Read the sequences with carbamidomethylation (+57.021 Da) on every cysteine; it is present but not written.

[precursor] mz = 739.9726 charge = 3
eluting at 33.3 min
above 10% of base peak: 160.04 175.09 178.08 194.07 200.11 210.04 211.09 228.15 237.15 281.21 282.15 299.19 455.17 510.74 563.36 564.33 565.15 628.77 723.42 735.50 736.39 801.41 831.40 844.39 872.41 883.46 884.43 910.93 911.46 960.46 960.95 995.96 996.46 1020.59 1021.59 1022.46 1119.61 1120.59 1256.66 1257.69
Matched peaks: 175.09 y1 +R, 563.36 y5, 723.42 y6 +C, 883.46 y7 +C, 1020.59 y8 +H, 510.74 y8(2+), 1119.61 y9 +V, 1256.66 y10 +H, 628.77 y10(2+), 910.93 y14(2+), 960.46 y15(2+) +V, 995.96 y16(2+) +A, 228.15 b2 +VQ, 299.19 b3 +A, 281.21 b3-18, 282.15 b3-17 or y5(2+), 564.33 y5 13C, 884.43 y7 13C, 1021.59 y8 13C, 1120.59 y9 13C, 1257.69 y10 13C
Likeliest peptide: VQAVCCEDHVHCCPSGFR (prob. 0.99)
Mods: only the fixed ones
Chemical formula: C89H136N30O29S4
Calculated monoisotopic mass: 2216.8972 Da
Error: -0.6 ppm
Share of listed intensity explained: 59%
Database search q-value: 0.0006
Order taken from the database: V1-Q2, C5-D8, P14-F17

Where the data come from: For digestion, trypsin was used. The experiment used HCD for fragmentation. Fragment masses are of low resolution, good to about 0.5 m/z.